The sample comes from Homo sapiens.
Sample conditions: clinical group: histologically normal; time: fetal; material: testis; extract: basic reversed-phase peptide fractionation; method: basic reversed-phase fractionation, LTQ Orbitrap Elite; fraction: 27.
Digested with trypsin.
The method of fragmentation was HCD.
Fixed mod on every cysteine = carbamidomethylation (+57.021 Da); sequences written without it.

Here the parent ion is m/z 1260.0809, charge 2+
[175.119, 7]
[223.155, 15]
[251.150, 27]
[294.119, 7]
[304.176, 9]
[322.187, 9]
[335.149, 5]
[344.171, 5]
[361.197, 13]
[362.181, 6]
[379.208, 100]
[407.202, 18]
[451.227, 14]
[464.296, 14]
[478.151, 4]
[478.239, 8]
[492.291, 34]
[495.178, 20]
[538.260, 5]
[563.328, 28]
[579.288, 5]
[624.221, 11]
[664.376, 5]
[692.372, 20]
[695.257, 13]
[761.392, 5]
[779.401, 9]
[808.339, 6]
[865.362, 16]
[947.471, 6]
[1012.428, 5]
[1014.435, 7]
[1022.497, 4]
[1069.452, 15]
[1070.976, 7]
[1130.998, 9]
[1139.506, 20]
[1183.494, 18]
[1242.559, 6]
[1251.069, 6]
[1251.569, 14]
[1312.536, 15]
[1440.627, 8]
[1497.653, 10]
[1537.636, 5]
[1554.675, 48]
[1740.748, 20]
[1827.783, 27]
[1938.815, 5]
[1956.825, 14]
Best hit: LQHLAESWGGKENGFGLAECCR
Certainty: 99%
Modifications: only the fixed ones
Formula: C107H163N33O34S2
Calculated monoisotopic mass: 2518.1482 Da
Error: -0.4 ppm
Intensity explained: 91%
Source protein: E3 ubiquitin-protein ligase HUWE1 (HUWE1, Q7Z6Z7)
Observed mass: 2518.147 Da
Fragment annotation: 175.119 (y1), 335.149 (y2), 495.178 (y3), 624.221 (y4), 695.257 (y5), 808.339 (y6), 865.362 (y7), 1012.428 (y8), 1069.452 (y9), 1183.494 (y10), 1312.536 (y11), 1440.627 (y12), 1497.653 (y13), 1554.675 (y14), 1740.748 (y15), 1827.783 (y16), 1956.825 (y17), 1014.435 (y18++), 1070.976 (y19++), 1139.506 (y20++), 379.208 (b3), 492.291 (b4), 563.328 (b5), 692.372 (b6), 779.401 (b7), 1022.497 (b9), 478.151 (y3-NH3), 1537.636 (y14-NH3), 1938.815 (y17-H2O), 1130.998 (y20-NH3++), 361.197 (b3-H2O), 362.181 (b3-NH3), 761.392 (b7-H2O), 947.471 (b8-H2O), 464.296 (a4), 664.376 (a6), 1251.069 (parent-H2O++), 1251.569 (parent-NH3++), 223.155 (internal-HL-CO), 251.150 (internal-HL), 322.187 (internal-HLA), 451.227 (internal-HLAE)